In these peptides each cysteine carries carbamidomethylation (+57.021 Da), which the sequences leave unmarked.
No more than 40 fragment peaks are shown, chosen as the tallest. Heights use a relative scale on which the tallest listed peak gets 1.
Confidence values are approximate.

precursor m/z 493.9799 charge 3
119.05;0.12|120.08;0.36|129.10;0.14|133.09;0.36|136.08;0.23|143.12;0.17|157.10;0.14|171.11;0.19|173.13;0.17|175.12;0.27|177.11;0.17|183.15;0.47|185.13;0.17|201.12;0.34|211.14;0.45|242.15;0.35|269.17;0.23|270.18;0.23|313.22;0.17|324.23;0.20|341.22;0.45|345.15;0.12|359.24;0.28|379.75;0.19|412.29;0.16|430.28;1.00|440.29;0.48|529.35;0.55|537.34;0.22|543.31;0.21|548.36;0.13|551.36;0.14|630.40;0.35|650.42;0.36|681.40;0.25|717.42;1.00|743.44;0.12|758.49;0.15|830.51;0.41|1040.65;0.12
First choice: VGLAVPILSTVAALR, near certain
Modifications: none
Elemental formula: C68H122N18O18
Explained intensity: 76%
From protein: Ubiquitin carboxyl-terminal hydrolase 43 (USP43, Q70EL4)
Position in protein: 296-310
Residues whose order the peaks leave open: V1-G2, A13-L14
Annotation: 129.10 = a2; 143.12 = GL-CO internal; 157.10 = b2; 171.11 = GL internal; 173.13 = LS-CO internal; 175.12 = y1; 183.15 = PI-CO internal; 185.13 = LA internal; 201.12 = LS internal; 211.14 = PI internal; 242.15 = GLA internal; 270.18 = b3; 313.22 = a4; 324.23 = PIL internal; 341.22 = b4; 359.24 = y3; 412.29 = a5; 430.28 = y4; 440.29 = b5; 529.35 = y5; 537.34 = b6; 630.40 = y6; 650.42 = b7; 717.42 = y7; 830.51 = y8; 1040.65 = y10

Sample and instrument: The origin of the sample is Homo sapiens. Sample details: material: prostate tissue (FFPE); method: Super-SILAC spike-in, Q Exactive; extract: whole cell protein extract, FASP, SAX fractionated. Proteolysis was carried out with trypsin. Fragmentation was carried out by HCD.